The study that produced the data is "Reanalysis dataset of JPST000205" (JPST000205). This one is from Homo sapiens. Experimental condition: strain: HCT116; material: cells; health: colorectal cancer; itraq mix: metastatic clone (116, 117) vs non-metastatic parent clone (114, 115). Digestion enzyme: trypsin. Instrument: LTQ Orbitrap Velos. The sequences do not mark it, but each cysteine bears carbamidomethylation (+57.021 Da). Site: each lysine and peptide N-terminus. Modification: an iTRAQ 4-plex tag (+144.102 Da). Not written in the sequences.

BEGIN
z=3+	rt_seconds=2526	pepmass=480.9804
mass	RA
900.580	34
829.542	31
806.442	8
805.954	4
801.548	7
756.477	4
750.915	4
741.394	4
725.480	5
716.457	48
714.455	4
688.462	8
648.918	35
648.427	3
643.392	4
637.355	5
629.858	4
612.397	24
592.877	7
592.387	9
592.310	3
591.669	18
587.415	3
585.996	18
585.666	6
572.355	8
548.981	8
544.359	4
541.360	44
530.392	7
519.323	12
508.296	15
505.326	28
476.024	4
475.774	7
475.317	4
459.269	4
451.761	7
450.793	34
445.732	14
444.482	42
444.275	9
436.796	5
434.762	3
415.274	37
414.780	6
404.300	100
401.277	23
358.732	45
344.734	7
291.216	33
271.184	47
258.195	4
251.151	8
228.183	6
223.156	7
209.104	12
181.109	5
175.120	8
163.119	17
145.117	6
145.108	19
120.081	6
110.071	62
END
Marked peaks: y1 +K 291.216, y2 +L 404.300, y3 +H 541.360, y3^2+ 271.184, y4 +A 612.397, y5 +I 725.480, b1 +L 258.195, b2 +K 530.392, b3 +G 587.415, b4 +E 716.457, b4^2+ 358.732, b5 +I 829.542, b5^2+ 415.274, b6 +A 900.580, b6^2+ 450.793, b7^2+ +H 519.323, a4 688.462, a5 801.548, int. AH-CO 181.109, int. AH 209.104, int. HL-CO 223.156, int. HL 251.151, int. KGE 459.269, int. KGEI 572.355, imm. H 110.071, cleaved tag 145.108
Possible identities:
  LKGEIAHLK | very high
Modified residues: only the fixed ones; Molecular formula: C58[13C]9H117N16[15N]3O15; Monoisotopic mass: 1439.9190 Da; Mass error: +0.3 ppm; Share of listed intensity explained: 64%; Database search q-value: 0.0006; Species: Homo sapiens; Observed mass: 1439.919 Da